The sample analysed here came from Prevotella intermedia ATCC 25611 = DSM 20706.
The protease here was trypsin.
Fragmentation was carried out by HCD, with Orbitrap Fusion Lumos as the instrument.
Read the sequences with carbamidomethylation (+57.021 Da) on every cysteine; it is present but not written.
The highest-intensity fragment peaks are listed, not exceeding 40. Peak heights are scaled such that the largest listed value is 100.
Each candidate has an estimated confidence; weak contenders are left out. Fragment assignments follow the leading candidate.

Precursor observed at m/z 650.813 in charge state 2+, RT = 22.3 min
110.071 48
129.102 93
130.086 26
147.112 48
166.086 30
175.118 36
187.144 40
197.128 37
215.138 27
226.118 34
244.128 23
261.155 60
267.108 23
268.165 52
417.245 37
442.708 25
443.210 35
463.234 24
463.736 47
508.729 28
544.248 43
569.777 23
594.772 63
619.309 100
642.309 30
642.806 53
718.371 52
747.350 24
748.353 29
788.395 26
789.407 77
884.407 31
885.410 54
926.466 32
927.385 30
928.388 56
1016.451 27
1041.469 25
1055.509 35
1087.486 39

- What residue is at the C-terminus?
  Lysine, symbol K.

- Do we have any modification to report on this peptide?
  None.

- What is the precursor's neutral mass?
  1299.611 Da = 2 × (m/z − 1.00728).

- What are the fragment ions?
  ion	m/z
y1 +K	147.112
y2 +N	261.155
y6	747.350
y7 +H	884.407
y7++	442.708
b2 +IT	215.138
b8	927.385
y1-H2O	129.102
y1-NH3	130.086
y2-NH3	244.128
b2-H2O	197.128
b3-H2O	268.165
a2	187.144
imm H	110.071

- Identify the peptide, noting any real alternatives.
  ITAMHEDEINK
Certainty: 0.99

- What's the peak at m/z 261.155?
  The peak at m/z 261.155 is the ion y2, which here means the last 2 residues (NK), charge 1+.

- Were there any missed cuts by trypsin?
  It has none.

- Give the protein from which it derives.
  Aminotransferase (PI172_0932, A0AAD1F6X8), residues 16 to 26; number of other genes with the same peptide: 12.